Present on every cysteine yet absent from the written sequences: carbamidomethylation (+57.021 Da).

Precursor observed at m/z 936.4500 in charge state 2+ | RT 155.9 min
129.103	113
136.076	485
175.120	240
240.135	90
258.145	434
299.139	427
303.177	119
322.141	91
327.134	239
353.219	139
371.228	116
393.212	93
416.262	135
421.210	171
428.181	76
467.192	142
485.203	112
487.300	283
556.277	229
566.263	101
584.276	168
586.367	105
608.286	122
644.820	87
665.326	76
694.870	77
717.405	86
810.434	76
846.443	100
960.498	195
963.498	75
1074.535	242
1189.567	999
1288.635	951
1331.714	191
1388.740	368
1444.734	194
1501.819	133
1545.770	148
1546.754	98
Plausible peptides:
  YYTGVVN[Deamidated]NNEMVALQR, 95%
Modifications: deamidation on N7
Error: -1.5 ppm
Intensity explained: 81%
Protein match: Helicase-like transcription factor (HLTF, Q14527)
Fragment assignments: 136.08 [immonium Y]; 175.12 [y1]; 240.14 [TGV-H2O internal]; 258.15 [TGV internal]; 299.14 [a2]; 303.18 [y2]; 322.14 [YTG internal]; 327.13 [b2]; 416.26 [y3]; 421.21 [YTGV internal]; 428.18 [b3]; 467.19 [b4-H2O]; 485.20 [b4]; 487.30 [y4]; 556.28 [a5]; 566.26 [b5-H2O]; 584.28 [b5]; 586.37 [y5]; 644.82 [y11²⁺]; 665.33 [b6-H2O]; 717.41 [y6]; 846.44 [y7]; 960.50 [y8]; 1074.54 [y9]; 1189.57 [y10]; 1288.64 [y11]; 1444.73 [y13]; 1545.77 [y14]

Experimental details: The analysed material came from Homo sapiens. Recorded for this sample: material: cell line. Proteolysis: trypsin. The technique used to fragment the peptides was HCD.